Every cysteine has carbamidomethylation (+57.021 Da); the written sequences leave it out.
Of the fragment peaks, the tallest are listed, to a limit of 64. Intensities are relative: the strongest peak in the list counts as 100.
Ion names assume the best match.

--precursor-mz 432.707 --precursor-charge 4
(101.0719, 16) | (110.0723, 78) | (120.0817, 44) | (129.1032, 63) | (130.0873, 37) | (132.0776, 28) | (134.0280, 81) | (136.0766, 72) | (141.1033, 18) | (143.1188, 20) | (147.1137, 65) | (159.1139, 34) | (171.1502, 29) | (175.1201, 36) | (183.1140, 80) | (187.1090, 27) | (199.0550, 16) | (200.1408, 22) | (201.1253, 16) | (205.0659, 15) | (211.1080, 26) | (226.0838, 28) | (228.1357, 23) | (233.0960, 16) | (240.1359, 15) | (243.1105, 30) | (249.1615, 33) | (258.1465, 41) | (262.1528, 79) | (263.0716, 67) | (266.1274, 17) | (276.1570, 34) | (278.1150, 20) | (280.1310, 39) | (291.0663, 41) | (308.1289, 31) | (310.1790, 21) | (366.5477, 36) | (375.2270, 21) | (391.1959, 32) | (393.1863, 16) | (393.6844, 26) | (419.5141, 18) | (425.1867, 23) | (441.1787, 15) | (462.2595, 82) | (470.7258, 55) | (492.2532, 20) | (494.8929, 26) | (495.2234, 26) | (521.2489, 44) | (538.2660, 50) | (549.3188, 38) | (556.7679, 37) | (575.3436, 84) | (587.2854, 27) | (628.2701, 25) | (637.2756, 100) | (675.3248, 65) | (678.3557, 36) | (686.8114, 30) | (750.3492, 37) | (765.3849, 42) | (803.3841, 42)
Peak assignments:
imm Q	101.0719
imm H	110.0723
imm F	120.0817
y1	175.1201
a2	200.1408
b2-17	211.1080
b2	228.1357
y2	262.1528
y3	391.1959
y6-18^2	393.1863
y6-17^2	393.6844
y7^2	470.7258
y8^2	521.2489
y4	538.2660
y9^2	556.7679
y10-17^2	628.2701
y5	675.3248
y6	803.3841
Interpretation: LNQ(+0.98)VCATHQHFESR - 85%; else LN(+0.98)QVCATHQHFESR - 10%
The site of the modification is ambiguous.
Modifications: deamidation on Q3 | Elemental formula: C72H110N24O24S | Calculated monoisotopic mass: 1726.7846 Da | Taxon: Homo sapiens

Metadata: Sample from Homo sapiens. Sample conditions: method: Q Exactive, LC-MS/MS. For digestion, trypsin was used. Frag. method: HCD.